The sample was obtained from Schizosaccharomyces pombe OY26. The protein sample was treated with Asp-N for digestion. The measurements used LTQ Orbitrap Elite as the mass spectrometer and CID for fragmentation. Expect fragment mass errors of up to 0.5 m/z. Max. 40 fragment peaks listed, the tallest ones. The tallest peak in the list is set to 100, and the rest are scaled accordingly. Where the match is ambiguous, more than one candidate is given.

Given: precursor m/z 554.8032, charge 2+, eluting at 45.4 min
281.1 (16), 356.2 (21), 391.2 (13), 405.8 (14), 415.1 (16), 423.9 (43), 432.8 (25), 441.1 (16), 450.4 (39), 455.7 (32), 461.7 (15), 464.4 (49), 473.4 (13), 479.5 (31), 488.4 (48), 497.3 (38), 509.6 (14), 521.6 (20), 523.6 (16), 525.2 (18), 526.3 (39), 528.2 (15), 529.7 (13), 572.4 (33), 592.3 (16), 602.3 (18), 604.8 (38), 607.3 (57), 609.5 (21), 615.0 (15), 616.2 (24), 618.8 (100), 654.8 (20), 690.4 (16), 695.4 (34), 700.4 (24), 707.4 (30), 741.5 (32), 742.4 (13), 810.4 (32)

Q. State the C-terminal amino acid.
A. The residue is tyrosine (Y).

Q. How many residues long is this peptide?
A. Peptide length = 10 residues.

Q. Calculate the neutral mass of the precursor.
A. The value is 1107.592 Da, the product of (m/z − 1.00728) and 2.

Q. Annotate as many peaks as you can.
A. 281.1 is y2, 391.2 is y3-H2O, 441.1 is b5-H2O, 461.7 is y8^2, 464.4 is b9^2, 497.3 is y9^2, 572.4 is b6, 690.4 is y6-NH3, 700.4 is b7, 707.4 is y6, 810.4 is b8-H2O

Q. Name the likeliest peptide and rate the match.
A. DASKGLKQVY
How sure: confident

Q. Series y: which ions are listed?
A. y2, y6, y8 and y9.